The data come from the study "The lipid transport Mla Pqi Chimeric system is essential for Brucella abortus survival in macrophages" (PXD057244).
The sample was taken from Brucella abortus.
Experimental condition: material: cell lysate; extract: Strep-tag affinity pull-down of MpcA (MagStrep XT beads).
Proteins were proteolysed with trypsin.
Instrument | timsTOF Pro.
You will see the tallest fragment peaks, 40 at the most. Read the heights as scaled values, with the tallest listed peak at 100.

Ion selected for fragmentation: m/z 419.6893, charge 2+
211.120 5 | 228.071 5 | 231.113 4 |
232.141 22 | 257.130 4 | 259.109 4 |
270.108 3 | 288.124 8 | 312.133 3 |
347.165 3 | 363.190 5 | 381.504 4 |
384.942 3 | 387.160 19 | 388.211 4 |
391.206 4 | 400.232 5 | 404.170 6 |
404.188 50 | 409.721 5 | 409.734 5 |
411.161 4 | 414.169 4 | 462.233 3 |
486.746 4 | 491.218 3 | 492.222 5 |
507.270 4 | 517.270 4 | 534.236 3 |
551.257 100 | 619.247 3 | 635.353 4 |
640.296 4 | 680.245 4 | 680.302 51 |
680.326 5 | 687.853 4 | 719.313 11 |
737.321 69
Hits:
1) TGEFGDGR [almost certain, 99%]
Modifications: none; Matched intensity: 74%; Backbone bonds with an ion: 6 of 7; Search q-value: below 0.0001; From protein: Vitamin B12-dependent ribonucleotide reductase (BruAb1_1048, Q57D87); Taxon: Brucella abortus; Residues whose order the peaks leave open: G7-R8
Ions assigned: 232.141 is y2, 270.108 is b3-H2O, 288.124 is b3, 347.165 is y3, 387.160 is y4-NH3, 404.188 is y4, 534.236 is y5-NH3, 551.257 is y5, 680.302 is y6, 719.313 is y7-H2O, 737.321 is y7